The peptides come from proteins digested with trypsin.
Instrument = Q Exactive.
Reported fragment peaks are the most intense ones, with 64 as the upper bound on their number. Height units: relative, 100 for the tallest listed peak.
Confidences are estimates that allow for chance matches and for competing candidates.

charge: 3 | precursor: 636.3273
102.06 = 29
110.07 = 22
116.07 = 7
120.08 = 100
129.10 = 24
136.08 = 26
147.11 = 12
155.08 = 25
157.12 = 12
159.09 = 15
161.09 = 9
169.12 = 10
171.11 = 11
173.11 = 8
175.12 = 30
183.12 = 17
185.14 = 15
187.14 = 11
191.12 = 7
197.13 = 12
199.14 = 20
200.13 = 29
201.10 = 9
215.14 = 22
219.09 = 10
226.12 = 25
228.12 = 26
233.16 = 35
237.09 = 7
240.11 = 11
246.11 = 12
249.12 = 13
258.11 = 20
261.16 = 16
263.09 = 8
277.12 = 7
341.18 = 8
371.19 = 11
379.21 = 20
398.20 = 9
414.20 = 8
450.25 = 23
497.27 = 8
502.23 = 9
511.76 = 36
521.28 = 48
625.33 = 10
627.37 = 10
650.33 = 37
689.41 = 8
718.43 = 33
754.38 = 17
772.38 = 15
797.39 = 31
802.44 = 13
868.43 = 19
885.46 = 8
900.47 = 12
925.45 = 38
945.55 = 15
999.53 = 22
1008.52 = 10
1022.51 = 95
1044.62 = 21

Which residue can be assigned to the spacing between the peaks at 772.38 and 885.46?
Subtraction gives 113.08, which matches the residue mass of leucine or isoleucine (L/I) (113.08).

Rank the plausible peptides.
1. SGTIGVQELPGAFEAAGFR, very high

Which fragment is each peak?
Imm-F: 120.08
int(PG): 155.08
int(IG): 171.11
y1: 175.12
int(PGA): 226.12
b3: 246.11
int(FE): 277.12
b4-H2O: 341.18
int(QEL): 371.19
y3: 379.21
b5-H2O: 398.20
int(GVQE): 414.20
y4: 450.25
b6-H2O: 497.27
int(PGAFE): 502.23
y10^2: 511.76
y5: 521.28
b7-H2O: 625.33
y6: 650.33
b8-H2O: 754.38
b8: 772.38
y7: 797.39
y8: 868.43
b9: 885.46
y9: 925.45
y10: 1022.51

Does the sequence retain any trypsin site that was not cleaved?
Missed sites: 0.

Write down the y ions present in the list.
y1, y3, y4, y5, y6, y7, y8, y9 and y10.